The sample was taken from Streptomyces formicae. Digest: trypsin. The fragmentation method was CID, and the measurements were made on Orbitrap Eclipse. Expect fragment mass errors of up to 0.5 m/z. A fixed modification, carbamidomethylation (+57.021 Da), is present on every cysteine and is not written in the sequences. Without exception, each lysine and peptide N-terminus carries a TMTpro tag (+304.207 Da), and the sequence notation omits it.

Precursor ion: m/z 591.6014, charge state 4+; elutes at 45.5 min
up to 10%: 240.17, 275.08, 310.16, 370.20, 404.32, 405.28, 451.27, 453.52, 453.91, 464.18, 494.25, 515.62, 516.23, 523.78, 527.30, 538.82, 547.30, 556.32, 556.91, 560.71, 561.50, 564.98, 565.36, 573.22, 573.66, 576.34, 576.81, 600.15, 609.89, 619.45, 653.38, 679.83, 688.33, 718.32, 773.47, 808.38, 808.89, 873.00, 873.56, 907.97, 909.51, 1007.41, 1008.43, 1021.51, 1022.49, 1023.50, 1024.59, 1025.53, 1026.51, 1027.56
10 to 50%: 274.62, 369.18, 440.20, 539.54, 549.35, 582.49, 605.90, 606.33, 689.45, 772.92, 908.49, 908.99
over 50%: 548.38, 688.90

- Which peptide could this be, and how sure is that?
  1. KPQQQSAPAAEAPK (firm, 99%)

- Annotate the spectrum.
  274.62 y2(2+); 369.18 b1(2+); 451.27 y1; 494.25 y7(2+); 548.38 y2; 549.35 y2+i; 609.89 b5(2+); 619.45 y3; 688.90 b7(2+); 772.92 b9(2+); 873.00 b11(2+); 908.49 b12(2+)

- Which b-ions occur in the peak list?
  b1, b5, b7, b9, b11 and b12.

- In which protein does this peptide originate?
  Small ribosomal subunit protein uS3 (rpsC, A0A291QDP0), residues 249 to 262.

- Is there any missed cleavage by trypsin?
  It has none.

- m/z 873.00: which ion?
  m/z 873.00 = b11(2+); the first 11 residues (KPQQQSAPAAE), charge 2+.